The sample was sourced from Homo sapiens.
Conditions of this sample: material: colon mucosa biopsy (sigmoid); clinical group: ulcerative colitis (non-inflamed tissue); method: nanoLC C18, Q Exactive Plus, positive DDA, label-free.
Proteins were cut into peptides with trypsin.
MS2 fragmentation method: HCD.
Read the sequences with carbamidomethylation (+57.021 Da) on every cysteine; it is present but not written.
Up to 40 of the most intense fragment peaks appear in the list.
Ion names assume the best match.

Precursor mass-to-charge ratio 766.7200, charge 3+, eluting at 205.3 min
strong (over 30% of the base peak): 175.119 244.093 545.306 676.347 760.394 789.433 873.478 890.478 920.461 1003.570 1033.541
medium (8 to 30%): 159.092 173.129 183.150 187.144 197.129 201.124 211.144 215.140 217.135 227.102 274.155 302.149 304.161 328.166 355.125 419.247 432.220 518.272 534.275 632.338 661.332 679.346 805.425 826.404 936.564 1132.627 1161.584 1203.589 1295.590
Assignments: 173.129 = int IS-CO, 175.119 = y1, 187.144 = int LT-CO, 197.129 = int LT-H2O, 201.124 = int IS, 215.140 = int LT, 274.155 = a3, 302.149 = b3, 304.161 = y2, 432.220 = y3, 545.306 = y4, 661.332 = b6-H2O, 676.347 = y5, 679.346 = b6, 789.433 = y6, 890.478 = y7, 1003.570 = y8, 1295.590 = b12
Possible identities:
1) GPFTYISPSN[+0.9840]TELTLMIQER - likely, 75%
2) GPFTYISPSNTELTLMIQER picked at isotope +1 - unlikely, 25%
Protein match: Adhesion G protein-coupled receptor E5 (ADGRE5, P48960)
Protein positions: 348-367
Protein's organism: Homo sapiens